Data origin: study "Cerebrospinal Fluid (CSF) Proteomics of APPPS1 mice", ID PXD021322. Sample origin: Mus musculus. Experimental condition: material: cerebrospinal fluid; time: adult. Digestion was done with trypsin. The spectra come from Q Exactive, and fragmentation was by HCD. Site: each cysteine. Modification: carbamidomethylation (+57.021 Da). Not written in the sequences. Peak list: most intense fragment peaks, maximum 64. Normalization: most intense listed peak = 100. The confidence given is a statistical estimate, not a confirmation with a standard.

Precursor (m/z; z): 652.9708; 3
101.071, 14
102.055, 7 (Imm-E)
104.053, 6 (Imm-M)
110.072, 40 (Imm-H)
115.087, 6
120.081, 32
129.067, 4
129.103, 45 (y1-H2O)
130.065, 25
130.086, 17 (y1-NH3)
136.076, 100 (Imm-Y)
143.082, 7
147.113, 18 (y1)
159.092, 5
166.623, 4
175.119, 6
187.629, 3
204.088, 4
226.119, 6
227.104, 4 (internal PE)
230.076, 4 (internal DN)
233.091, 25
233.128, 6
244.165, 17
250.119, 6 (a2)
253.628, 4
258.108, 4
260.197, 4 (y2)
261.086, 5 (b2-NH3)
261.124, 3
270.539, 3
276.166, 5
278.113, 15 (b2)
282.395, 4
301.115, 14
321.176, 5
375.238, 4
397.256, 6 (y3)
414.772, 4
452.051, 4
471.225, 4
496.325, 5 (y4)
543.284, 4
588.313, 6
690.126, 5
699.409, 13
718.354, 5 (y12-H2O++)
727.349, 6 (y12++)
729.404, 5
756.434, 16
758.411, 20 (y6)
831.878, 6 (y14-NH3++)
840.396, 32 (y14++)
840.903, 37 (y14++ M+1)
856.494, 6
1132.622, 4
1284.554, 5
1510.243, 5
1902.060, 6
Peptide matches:
1) YNPETHDNDIMMVHLK | 0.90
Modifications: none
Elemental formula: C84H129N23O27S2
Monoisotopic mass: 1955.8870 Da
Share of listed intensity explained: 56%